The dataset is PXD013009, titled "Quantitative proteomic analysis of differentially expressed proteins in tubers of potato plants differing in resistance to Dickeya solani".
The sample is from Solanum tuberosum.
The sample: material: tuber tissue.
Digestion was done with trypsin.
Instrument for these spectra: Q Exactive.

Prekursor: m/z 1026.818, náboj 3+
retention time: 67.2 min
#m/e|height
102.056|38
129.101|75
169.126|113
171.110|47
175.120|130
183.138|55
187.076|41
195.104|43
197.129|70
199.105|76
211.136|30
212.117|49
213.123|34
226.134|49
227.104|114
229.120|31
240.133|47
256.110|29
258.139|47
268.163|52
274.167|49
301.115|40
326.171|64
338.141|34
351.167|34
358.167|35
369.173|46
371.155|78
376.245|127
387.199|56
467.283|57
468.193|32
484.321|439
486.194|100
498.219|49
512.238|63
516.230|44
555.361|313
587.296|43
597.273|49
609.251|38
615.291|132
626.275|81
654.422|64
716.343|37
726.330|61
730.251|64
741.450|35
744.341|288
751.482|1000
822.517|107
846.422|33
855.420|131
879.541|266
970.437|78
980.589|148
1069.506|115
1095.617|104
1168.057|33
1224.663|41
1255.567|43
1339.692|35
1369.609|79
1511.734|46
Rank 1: KEEEVEPEVGENPTGDDEDTGAPVAPIVR
Conf.: 99%
Other contenders: none close
Modifications: none | Formula: C129H204N34O53 | Theoretical neutral mass: 3077.4313 Da | Matched intensity: 75% | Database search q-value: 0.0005 | Measured neutral mass: 3077.432 Da
Assignments: 102.056 imm(E); 175.120 y1; 197.129 int PV; 227.104 int EP; 229.120 int EV; 240.133 b2-H2O; 268.163 int APV; 301.115 int GEN; 326.171 int VEP; 369.173 b3-H2O; 371.155 int PTGD; 376.245 y7(2+); 484.321 y4; 498.219 b4-H2O; 512.238 int PEVGE; 516.230 b4; 555.361 y5; 626.275 int PEVGEN; 716.343 a6; 726.330 b6-H2O; 744.341 b6; 751.482 y7; 822.517 y8; 846.422 y17-H2O(2+); 855.420 y17(2+); 879.541 y9; 970.437 b8; 980.589 y10; 1069.506 b9; 1095.617 y11; 1168.057 y23(2+); 1224.663 y12; 1255.567 b11; 1339.692 y13; 1369.609 b12; 1511.734 y15